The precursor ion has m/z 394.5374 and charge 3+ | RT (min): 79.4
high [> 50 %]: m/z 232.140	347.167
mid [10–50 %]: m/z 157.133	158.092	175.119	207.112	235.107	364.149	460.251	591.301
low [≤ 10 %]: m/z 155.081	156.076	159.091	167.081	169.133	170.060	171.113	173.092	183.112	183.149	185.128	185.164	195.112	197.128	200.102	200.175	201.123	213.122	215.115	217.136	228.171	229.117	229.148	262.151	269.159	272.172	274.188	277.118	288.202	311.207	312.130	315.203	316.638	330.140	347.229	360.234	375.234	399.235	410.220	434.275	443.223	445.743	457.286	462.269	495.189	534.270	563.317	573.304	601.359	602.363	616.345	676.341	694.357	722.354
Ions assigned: 175.119 y1, 232.140 y2, 347.167 y3, 460.251 y4, 228.171 b2, 315.203 b3, 462.269 b4, 722.354 b6, 158.092 y1-NH3, 215.115 y2-NH3, 330.140 y3-NH3, 443.223 y4-NH3, 573.304 b5-H2O, 200.175 a2, 434.275 a4, 694.357 a6, 591.301 precursor^2, 201.123 internal LD-CO, 207.112 internal SF-CO, 229.117 internal LD, 235.107 internal SF, 277.118 internal FE, 364.149 internal SFE, 495.189 internal SFEM
Peptide call: KVSFEMLDGR (0.99)
Elemental formula: C51H84N14O16S
Theoretical neutral mass: 1180.5910 Da
Mass error: -0.6 ppm
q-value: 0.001
Protein's organism: Ruegeria pomeroyi
Observed mass: 1180.590 Da

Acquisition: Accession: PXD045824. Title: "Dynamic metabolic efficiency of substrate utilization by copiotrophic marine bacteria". The study covers Alteromonas macleodii and Ruegeria pomeroyi DSS-3. Conditions of this sample: strain: DSS-3; material: cells; medium: acetate. For digestion, trypsin was used. The mass spectrometer used for acquisition was Orbitrap Fusion.